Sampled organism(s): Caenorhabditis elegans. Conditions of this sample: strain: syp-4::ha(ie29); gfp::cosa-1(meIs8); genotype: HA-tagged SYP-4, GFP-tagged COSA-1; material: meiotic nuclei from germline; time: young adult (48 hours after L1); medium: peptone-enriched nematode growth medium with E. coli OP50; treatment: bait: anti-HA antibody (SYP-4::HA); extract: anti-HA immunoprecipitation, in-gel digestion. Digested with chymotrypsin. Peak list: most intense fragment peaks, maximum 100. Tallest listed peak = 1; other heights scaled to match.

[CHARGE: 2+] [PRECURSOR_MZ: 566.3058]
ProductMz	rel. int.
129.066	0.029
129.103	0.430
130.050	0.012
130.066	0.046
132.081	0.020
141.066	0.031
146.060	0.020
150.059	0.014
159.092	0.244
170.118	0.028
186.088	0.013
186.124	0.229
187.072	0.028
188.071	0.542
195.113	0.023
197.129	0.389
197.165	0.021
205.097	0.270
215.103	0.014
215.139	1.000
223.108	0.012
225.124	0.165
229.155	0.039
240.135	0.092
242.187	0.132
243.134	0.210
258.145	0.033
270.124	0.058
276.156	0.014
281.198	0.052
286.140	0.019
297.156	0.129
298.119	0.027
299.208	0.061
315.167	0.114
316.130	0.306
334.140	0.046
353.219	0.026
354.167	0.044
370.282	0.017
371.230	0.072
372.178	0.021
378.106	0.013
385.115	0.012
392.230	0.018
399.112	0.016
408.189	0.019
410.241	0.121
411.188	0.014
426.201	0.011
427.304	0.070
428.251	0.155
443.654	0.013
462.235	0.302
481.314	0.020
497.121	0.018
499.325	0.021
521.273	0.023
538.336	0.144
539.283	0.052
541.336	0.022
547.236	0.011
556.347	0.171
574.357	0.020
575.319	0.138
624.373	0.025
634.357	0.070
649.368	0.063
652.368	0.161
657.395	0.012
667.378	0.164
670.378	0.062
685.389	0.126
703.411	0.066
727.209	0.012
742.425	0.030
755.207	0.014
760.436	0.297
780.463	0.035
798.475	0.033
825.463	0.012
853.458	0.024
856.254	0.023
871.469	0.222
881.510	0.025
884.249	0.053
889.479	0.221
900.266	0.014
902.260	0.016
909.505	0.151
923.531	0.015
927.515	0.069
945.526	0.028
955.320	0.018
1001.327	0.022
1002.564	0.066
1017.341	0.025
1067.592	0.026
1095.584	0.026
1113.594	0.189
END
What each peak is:
* 205.097 = y1 +W
* 334.140 = y2 +E
* 462.235 = y3 +K
* 575.319 = y4 +I
* 703.411 = y5 +K
* 760.436 = y6 +G
* 889.479 = y7 +E
* 1002.564 = y8 +L
* 243.134 = b2 +EL
* 372.178 = b3 +E
* 670.378 = b6 +GKI
* 798.475 = b7 +K
* 927.515 = b8 +E
* 316.130 = y2-H2O
* 742.425 = y6-H2O
* 871.469 = y7-H2O
* 225.124 = b2-H2O
* 354.167 = b3-H2O
* 411.188 = b4-H2O
* 539.283 = b5-H2O
* 652.368 = b6-H2O
* 780.463 = b7-H2O
* 909.505 = b8-H2O
* 215.139 = a2
* 186.124 = internal GK
* 187.072 = internal EG
* 240.135 = internal KE-H2O
* 242.187 = internal KI
* 258.145 = internal KE
* 297.156 = internal EGK-H2O
* 299.208 = internal GKI
* 315.167 = internal EGK
* 353.219 = internal IKE-H2O
* 370.282 = internal KIK
* 371.230 = internal IKE
* 427.304 = internal GKIK
* 428.251 = internal LEGK
* 499.325 = internal KIKE
* 159.092 = W immonium
Sequences that fit: {"ELEGKIKEW": "very strong"}
Modified residues: none; Chemical formula: C52H82N12O16; Calculated mass: 1130.5972 Da; Intensity explained: 61%; Bond coverage: 8 of 8; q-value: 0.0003; From protein: Keratin, type I cytoskeletal 10 (KRT10, P13645); Residues: 173-181; Taxon: Homo sapiens; Observed mass: 1130.597 Da